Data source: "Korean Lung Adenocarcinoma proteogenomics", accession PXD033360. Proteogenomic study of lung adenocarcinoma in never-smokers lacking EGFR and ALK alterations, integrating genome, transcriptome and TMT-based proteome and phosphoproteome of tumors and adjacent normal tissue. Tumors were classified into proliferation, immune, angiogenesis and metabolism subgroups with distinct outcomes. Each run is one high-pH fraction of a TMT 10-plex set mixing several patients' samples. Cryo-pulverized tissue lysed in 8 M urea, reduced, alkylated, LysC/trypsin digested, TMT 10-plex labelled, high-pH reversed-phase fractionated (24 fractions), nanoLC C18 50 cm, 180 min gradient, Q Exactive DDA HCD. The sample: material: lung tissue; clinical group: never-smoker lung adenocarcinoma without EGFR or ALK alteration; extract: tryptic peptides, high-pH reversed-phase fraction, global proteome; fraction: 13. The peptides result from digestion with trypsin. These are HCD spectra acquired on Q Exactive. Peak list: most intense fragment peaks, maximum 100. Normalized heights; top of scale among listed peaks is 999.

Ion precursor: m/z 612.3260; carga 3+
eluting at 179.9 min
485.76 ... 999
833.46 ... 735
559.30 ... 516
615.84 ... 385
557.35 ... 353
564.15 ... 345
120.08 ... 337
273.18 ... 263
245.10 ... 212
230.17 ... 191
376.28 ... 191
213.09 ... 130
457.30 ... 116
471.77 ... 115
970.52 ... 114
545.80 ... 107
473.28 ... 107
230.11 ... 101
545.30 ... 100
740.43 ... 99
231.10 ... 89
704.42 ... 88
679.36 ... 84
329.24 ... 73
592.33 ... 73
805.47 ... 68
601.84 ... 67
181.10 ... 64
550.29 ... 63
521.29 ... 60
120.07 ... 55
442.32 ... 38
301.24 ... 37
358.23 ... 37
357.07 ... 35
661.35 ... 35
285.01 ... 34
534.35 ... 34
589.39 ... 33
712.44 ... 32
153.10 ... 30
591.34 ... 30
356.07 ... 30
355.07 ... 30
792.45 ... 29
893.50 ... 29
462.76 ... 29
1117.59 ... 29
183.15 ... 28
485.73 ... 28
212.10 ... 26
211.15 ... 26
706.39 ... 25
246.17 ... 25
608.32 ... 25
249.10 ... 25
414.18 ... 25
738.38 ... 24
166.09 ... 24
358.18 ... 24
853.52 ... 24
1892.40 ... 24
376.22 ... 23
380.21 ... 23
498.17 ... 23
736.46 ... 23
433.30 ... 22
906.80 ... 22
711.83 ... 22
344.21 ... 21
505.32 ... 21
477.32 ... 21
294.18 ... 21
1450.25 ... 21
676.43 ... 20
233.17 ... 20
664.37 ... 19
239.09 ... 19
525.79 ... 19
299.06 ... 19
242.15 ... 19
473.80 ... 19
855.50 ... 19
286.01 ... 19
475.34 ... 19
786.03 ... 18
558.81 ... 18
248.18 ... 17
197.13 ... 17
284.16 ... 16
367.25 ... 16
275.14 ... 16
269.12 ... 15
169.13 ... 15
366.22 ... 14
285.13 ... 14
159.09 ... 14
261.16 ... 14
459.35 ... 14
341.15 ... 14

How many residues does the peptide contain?
13 residues in total.

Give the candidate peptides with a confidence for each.
[TMT6plex]-VLDFEHFLPM[Oxidation]LQT
Probability correct: 0.98

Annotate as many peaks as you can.
b6(2+) 485.76, b5 833.46, b7(2+) 559.30, b8(2+) 615.84, b3 557.35, imm(F) 120.08, PM[Oxidation] internal 245.10, intact tag 230.17, b6 970.52, y2-H2O 230.11, y2-NH3 231.10, b4 704.42, b1 329.24, a5 805.47, b7-H2O(2+) 550.29, y1 120.07, b2 442.32, a1 301.24, b7 1117.59, LP-CO internal 183.15, LP internal 211.15, FEH internal 414.18, LPM[Oxidation] internal 358.18, a4 676.43, FL-CO internal 233.17, b9(2+) 664.37, LQ internal 242.15, HF internal 285.13, FL internal 261.16